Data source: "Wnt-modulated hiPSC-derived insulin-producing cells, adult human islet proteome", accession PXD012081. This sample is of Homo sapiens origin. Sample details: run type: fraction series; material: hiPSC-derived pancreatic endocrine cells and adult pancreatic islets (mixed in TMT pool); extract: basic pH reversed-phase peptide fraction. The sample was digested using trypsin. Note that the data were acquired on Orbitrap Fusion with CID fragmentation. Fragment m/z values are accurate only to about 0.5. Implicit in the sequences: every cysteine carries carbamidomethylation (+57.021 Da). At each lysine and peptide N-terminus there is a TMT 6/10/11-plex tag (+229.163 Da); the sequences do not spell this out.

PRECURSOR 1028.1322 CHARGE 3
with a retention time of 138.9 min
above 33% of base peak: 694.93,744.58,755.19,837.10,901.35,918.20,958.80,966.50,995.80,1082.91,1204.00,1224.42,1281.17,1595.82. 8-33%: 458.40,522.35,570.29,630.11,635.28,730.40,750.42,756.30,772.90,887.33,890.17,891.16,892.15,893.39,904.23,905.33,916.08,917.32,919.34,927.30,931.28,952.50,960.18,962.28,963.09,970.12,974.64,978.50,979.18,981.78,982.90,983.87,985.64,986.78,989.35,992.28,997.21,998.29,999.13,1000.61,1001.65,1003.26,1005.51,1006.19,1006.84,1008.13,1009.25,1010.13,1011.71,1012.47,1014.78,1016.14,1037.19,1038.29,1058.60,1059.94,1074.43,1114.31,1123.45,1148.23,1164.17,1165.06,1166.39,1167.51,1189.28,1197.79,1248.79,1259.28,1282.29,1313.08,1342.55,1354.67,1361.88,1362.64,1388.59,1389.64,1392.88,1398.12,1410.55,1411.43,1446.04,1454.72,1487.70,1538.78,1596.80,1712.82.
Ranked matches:
1. LDCHYPEDEVGQEDEAESDIFSIR, almost certain
Modifications: only the fixed ones; Chemical formula: C128[13C]4H197N32[15N]O50S; Monoisotopic mass: 3081.3712 Da; Precursor error: +1.1 ppm; Backbone bonds with an ion: 20 of 23; Source protein: Complement component 1 Q subcomponent-binding protein, mitochondrial (C1QBP, Q07021); Position in protein: 184-207; Protein's organism: Homo sapiens; Termini: one end was not made by the enzyme; Order not shown by the fragments: L1-D2, C3-H4, P6-E7
Fragment ions:
- b5+, 918.20
- y7+ or b12++, 837.10
- b20++, 1281.17
- b14++, 958.80
- y19++, 1082.91
- b9++, 694.93
- b13++, 901.35
- y8+, 966.50
- b10++, 744.58
- b19++, 1224.42
- b4+, 755.19
- y10+, 1166.39
- y12+, 1410.55
- b17++, 1123.45
- b8++, 630.11
- b11++, 772.90
- y5+, 635.28
- b21++, 1354.67
- y22++, 1313.08
- b5+ 13C, 919.34
- y9+, 1037.19
- b10+, 1487.70
- b8+, 1259.28
- b23++, 1454.72
- y6+, 750.42
- y17++, 970.12
- y10+ 13C, 1167.51
- y12+ 13C, 1411.43
- y9+ 13C, 1038.29
- b9+, 1388.59
- b4+ 13C, 756.30
- b22++, 1398.12